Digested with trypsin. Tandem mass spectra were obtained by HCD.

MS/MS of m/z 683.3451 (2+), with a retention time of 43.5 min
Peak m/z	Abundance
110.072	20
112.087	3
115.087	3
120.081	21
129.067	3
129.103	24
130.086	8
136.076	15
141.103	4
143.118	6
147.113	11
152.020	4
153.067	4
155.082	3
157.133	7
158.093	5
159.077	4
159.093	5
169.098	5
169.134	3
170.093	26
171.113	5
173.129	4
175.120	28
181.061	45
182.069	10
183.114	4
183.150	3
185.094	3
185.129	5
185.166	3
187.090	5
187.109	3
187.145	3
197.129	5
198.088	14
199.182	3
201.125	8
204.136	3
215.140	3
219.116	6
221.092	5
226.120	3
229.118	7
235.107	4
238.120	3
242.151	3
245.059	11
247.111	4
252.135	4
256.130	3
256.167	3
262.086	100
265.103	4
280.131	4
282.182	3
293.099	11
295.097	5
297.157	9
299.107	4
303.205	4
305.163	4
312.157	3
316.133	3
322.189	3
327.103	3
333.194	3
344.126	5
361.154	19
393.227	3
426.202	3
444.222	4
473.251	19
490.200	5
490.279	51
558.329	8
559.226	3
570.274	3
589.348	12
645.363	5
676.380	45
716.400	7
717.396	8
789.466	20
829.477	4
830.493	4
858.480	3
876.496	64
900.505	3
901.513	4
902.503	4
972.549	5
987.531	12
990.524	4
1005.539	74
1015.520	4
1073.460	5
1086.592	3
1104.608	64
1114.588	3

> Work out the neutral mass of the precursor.
Neutral mass = 2 × (m/z − 1.00728) = 1364.676 Da.

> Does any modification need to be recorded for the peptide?
Yes, oxidation on M2.

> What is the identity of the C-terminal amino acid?
Arginine (R)

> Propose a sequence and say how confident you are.
NM(+15.99)VESLSVPAFR (0.99)

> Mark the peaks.
112.087 = Imm-R-17 | 120.081 = Imm-F | 141.103 = int PA-28 | 158.093 = y1-17 | 169.098 = int PA | 169.134 = int VP-28 | 173.129 = int SL-28 | 175.120 = y1 | 183.114 = int SL-18 | 187.109 = int SV | 197.129 = int VP | 198.088 = b2-64 | 201.125 = int SL | 219.116 = int M(+15.99)V-28 | 229.118 = int VE | 245.059 = b2-17 | 247.111 = int M(+15.99)V | 262.086 = b2 | 297.157 = b3-64 | 305.163 = y2-17 | 322.189 = y2 | 344.126 = b3-17 | 361.154 = b3 | 393.227 = y3 | 426.202 = b4-64 | 473.251 = y4-17 | 490.200 = b4 | 490.279 = y4 | 559.226 = b5-18 | 589.348 = y5 | 676.380 = y6 | 789.466 = y7 | 858.480 = y8-18 | 876.496 = y8 | 987.531 = y9-18 | 1005.539 = y9 | 1086.592 = y10-18 | 1104.608 = y10

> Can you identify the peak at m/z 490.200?
m/z 490.200 = b4; the first 4 residues (NMVE), charge 1+.